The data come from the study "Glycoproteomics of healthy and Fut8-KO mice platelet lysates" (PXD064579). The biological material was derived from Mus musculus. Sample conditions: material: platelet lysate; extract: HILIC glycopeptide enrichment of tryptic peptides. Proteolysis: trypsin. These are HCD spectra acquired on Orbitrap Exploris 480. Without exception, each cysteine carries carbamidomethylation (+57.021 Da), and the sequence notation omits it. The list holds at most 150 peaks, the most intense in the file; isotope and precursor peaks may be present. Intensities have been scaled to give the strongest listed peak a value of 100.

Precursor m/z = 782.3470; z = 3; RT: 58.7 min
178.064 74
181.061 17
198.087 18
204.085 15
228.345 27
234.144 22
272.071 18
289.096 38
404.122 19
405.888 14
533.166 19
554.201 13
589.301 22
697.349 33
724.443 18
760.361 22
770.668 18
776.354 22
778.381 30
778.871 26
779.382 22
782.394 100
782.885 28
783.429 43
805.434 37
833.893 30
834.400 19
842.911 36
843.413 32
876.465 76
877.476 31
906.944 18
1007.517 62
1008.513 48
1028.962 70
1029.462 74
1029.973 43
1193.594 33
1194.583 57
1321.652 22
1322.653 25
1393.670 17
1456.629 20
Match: CQDEQQYAQ[Deamidated]WMAACRLASK
Chance of being right: 70%
Close rivals: CQDEQQ[Deamidated]YAQWMAACRLASK (confidence 10%); another sequence or form (confidence 20%)
Neutral mass: 2344.019 Da
Fragment matches (best match):
y(2)+	234.144
y(7)+	805.434
y(8)+	876.465
y(9)+	1007.517
y(10)+	1193.594
y(11)+	1322.653
y(12)+	1393.670
y(12)++	697.349
y(13)++	778.871
y(14)++	842.911
y(17)++	1028.962
b(2)+	289.096
b(3)+	404.122
b(4)+	533.166
y(14)-H2O++	833.893
b(2)-NH3+	272.071
y(14)-H2O++ 13C	834.400
y(14)++ 13C	843.413
y(8)+ 13C	877.476
y(9)+ 13C	1008.513
y(17)++ 13C	1029.462
y(17)++ 13C2	1029.973